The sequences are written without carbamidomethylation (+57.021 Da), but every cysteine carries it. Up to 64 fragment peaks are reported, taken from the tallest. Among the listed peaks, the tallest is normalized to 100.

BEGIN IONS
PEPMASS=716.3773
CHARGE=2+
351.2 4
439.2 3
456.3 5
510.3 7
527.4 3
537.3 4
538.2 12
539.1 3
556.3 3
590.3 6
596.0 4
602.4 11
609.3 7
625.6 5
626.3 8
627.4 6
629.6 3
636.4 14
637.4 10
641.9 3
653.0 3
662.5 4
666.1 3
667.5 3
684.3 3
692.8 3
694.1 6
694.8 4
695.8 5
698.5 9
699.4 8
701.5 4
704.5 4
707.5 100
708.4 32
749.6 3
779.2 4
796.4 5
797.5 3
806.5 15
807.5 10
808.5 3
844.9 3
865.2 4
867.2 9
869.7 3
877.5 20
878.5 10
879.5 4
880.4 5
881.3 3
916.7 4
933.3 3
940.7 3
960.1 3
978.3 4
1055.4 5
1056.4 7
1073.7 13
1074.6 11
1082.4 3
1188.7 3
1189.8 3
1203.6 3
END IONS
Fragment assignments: 351.2 y3, 439.2 b4-NH3, 456.3 b4, 538.2 b5-NH3, 539.1 b5-NH3+i, 609.3 b6-NH3, 626.3 b6, 636.4 y6, 707.5 parent-H2O²⁺, 796.4 b8, 797.5 b8+i, 806.5 y8, 807.5 y8+i, 877.5 y9, 878.5 y9+i, 880.4 b9-NH3, 881.3 b9-NH3+i, 1073.7 y11, 1074.6 y11+i, 1188.7 y12
Potential peptides:
#1 QDDPVAGITALFGK - 99%
Modified residues: none; Elemental formula: C64H102N16O21; Theoretical neutral mass: 1430.7405 Da; Error: -0.3 ppm; Bonds covered: 7 of 13; Taxon: Ceratopteris richardii; Precursor neutral mass: 1430.740 Da

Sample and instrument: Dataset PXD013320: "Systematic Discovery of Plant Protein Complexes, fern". Sample source (organism): Ceratopteris richardii. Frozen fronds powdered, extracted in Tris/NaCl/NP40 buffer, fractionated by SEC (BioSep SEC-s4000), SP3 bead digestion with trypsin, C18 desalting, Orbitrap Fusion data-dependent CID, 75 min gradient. Recorded for this sample: run type: fraction series; material: frond extract; extract: native extract, size exclusion chromatography. enzyme=trypsin. MS instrument: Orbitrap Fusion. MS2 resolution: low (0.5 m/z tolerance).